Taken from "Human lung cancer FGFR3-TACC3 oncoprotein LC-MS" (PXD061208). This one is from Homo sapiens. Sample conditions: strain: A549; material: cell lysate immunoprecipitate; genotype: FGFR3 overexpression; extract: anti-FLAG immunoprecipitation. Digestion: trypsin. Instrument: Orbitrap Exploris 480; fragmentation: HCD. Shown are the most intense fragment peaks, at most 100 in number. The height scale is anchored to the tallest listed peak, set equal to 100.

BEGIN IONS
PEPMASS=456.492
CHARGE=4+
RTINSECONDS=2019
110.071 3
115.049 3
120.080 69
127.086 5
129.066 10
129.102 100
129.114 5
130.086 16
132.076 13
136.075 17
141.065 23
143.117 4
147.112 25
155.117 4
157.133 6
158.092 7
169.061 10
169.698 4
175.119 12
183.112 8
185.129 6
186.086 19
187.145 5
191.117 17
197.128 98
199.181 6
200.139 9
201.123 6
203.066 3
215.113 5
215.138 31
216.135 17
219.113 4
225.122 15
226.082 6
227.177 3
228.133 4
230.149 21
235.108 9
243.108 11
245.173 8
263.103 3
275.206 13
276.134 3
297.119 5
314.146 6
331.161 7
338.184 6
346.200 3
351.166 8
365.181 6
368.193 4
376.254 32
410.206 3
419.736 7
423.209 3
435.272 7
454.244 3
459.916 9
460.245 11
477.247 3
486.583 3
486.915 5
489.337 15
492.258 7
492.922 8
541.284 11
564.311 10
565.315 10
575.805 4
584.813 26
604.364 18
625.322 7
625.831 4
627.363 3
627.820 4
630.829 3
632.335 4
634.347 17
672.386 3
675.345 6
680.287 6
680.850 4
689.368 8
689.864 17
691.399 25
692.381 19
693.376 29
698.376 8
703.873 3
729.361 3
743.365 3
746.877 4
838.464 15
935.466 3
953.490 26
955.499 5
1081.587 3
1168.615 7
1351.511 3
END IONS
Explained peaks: y1 (147.112), y2 (275.206), y3 (376.254), y4 (489.337), y4++ (245.173), y5 (604.364), y6 (691.399), y6++ (346.200), y7 (838.464), y7++ (419.736), y8 (953.490), y8++ (477.247), y9 (1081.587), y10 (1168.615), y10++ (584.813), y11++ (634.347), y12++ (698.376), y1-H2O (129.102), y1-NH3 (130.086), y10-H2O++ (575.805), y11-NH3++ (625.831), y12-H2O++ (689.368), y12-NH3++ (689.864), y13-NH3++ (746.877), b2-H2O (225.122), b4-H2O (410.206), a2 (215.138), internal-ANQ (314.146), internal-SKD (331.161), imm F (120.080)
Rank 1: ELANQVSKDFSDITKK
Probability correct: 0.99
Modifications: none
Molecular formula: C79H131N21O28
Calculated mass: 1821.9472 Da
Explained intensity: 47%
Cleavages seen: 12 of 15
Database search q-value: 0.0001
Observed mass: 1821.939 Da
Residues the ladder does not order: E1-N4